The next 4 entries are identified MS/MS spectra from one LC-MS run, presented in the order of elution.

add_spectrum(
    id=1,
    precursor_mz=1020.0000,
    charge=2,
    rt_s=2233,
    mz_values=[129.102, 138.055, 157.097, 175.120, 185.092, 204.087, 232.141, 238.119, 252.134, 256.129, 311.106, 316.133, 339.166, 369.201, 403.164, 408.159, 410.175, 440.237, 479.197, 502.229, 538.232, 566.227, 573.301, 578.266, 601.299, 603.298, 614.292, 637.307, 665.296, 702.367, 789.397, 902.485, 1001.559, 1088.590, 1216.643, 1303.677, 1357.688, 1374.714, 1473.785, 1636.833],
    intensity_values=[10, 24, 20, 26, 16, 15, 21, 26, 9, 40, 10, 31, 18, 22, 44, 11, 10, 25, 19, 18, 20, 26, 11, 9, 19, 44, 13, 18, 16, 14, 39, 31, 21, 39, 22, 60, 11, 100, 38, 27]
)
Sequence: SPAM[Oxidation]YVASQSVLSVYAHGR
Match confidence: confident, 99%
Modifications: oxidation on M4
Error: -4.3 ppm
Organism: Homo sapiens
Peaks accounted for:
175.12 → y1
232.14 → y2
369.20 → y3
440.24 → y4
603.30 → y5
702.37 → y6
789.40 → y7
902.49 → y8
1001.56 → y9
1088.59 → y10
1216.64 → y11
1303.68 → y12
1374.71 → y13
1473.79 → y14
1636.83 → y15
185.09 → b2
256.13 → b3
403.16 → b4
566.23 → b5
665.30 → b6
1357.69 → y13-17
238.12 → b3-18
339.17 → b4-64
502.23 → b5-64
601.30 → b6-64
157.10 → a2
538.23 → a5
311.11 → int M[Oxidation]Y
316.13 → int PAM[Oxidation]
410.18 → int M[Oxidation]YV
479.20 → int PAM[Oxidation]Y
578.27 → int PAM[Oxidation]YV

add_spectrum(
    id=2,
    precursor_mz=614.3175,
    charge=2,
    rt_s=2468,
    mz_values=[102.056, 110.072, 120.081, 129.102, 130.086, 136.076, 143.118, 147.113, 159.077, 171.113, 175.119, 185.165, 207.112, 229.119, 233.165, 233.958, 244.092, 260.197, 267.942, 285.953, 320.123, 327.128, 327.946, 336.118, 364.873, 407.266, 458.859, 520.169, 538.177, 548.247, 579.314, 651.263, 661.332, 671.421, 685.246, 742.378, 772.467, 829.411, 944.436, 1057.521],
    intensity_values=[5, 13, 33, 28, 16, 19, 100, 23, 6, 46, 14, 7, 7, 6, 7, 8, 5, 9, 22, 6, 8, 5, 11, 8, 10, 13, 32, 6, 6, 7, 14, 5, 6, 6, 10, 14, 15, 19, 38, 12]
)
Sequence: AVLN[Deamidated]SYGDFIK
Match confidence: confident, 99%
Modifications: deamidation on N4
Error: +1.7 ppm
Organism: Homo sapiens
Peaks accounted for:
147.11 → y1
260.20 → y2
407.27 → y3
579.31 → y5
742.38 → y6
829.41 → y7
944.44 → y8
1057.52 → y9
171.11 → b2
129.10 → y1-18
130.09 → y1-17
143.12 → a2
229.12 → int LN[Deamidated]
320.12 → int GDF
336.12 → int YGD
120.08 → immonium F
136.08 → immonium Y

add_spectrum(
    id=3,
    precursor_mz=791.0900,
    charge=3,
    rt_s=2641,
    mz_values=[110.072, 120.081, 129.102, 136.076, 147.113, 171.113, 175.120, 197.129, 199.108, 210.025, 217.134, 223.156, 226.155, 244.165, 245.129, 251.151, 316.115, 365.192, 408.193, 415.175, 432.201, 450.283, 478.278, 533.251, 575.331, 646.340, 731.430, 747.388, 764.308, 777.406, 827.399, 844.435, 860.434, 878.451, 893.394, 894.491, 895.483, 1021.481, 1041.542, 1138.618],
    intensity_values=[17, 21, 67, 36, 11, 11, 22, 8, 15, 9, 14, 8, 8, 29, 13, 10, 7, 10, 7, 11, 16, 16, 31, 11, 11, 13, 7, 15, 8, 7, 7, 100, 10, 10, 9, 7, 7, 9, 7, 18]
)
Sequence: KFETEEEKVLPFYSSVLTPK
Match confidence: probable, 90%
Modifications: none
Error: +5.2 ppm
Organism: Homo sapiens
Peaks accounted for:
147.11 → y1
244.17 → y2
731.43 → y7
894.49 → y8
1138.62 → y10
893.39 → b7
1021.48 → b8
129.10 → y1-18
226.16 → y2-18
408.19 → int PFY
120.08 → immonium F
136.08 → immonium Y

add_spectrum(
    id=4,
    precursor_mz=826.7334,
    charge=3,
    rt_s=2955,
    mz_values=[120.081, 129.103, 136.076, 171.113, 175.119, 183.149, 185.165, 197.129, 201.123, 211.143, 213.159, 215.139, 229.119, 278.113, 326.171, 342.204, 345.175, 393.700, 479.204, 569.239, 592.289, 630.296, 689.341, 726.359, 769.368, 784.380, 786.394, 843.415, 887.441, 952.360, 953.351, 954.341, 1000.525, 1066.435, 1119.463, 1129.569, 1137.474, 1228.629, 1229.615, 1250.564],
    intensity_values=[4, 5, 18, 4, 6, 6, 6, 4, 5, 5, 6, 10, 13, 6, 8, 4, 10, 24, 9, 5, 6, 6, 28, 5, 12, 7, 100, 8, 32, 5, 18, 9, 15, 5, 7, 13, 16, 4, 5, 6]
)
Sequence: YNSATEGN[Deamidated]DIALVEITPPISC[Carbamidomethyl]GR
Match confidence: probable, 90%
Close rivals: YN[Deamidated]SATEGNDIALVEITPPISC[Carbamidomethyl]GR (unlikely, 10%)
Modifications: deamidation on N8 and carbamidomethylation on C21
Error: +1.6 ppm
Organism: Homo sapiens
Peaks accounted for, assuming the first:
175.12 → y1
479.20 → y4
592.29 → y5
689.34 → y6
345.18 → y6(2+)
786.39 → y7
393.70 → y7(2+)
887.44 → y8
1000.53 → y9
1129.57 → y10
1228.63 → y11
278.11 → b2
953.35 → b9
1066.44 → b10
1137.47 → b11
1250.56 → b12
769.37 → y7-17
1119.46 → b11-18
183.15 → int PI-28
185.17 → int LV-28
197.13 → int IT-18
201.12 → int IS
211.14 → int PI
213.16 → int LV
215.14 → int IT
229.12 → int DI
342.20 → int LVE
136.08 → immonium Y

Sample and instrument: Taxon: Homo sapiens. Conditions of this sample: material: ejaculated spermatozoa. The protease here was trypsin. Fragmentation method: HCD.